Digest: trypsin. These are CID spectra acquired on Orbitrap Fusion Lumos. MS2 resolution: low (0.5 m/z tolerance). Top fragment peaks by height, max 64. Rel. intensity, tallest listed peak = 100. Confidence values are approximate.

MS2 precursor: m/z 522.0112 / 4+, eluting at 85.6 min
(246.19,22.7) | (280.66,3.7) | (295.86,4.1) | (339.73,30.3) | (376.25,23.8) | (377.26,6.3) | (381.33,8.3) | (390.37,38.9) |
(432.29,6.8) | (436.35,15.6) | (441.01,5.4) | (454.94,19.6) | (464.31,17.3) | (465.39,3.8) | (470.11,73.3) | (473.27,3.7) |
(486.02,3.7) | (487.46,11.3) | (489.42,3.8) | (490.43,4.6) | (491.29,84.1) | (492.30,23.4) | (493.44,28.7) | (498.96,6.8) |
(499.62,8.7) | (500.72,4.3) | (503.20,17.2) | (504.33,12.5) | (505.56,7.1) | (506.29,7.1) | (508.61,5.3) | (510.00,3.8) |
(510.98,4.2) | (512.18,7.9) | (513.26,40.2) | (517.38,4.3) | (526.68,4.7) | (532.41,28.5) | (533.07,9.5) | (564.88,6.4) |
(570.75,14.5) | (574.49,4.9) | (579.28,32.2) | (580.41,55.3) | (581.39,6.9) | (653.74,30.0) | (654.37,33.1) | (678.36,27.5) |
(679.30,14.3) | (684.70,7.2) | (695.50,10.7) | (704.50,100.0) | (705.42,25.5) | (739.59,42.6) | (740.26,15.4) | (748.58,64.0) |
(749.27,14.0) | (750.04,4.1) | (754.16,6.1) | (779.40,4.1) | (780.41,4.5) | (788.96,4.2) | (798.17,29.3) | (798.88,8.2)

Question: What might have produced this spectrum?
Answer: RGFAFVTFDDHDSVDK[TMT6plex] (0.99)

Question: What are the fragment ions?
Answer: 246.19 [y2++] | 376.25 [y1] | 377.26 [y1 isotope] | 390.37 [b7++] | 432.29 [b4] | 436.35 [y9+++] | 454.94 [b8-H2O++] | 470.11 [y10+++] | 473.27 [y2-H2O] | 491.29 [y2] | 492.30 [y2 isotope] | 503.20 [y11+++] | 532.41 [b14+++] | 579.28 [b5] | 580.41 [y8++] | 653.74 [y9++] | 678.36 [b6] | 679.30 [b6 isotope] | 704.50 [y10++] | 748.58 [b13++] | 779.40 [b7] | 798.17 [b14++]

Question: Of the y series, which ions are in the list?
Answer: y1, y2, y8, y9, y10 and y11.

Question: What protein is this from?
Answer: Heterogeneous nuclear ribonucleoprotein A1 (HNRNPA1, P09651), residues 146 to 161; the same sequence is also encoded elsewhere (other genes: 2).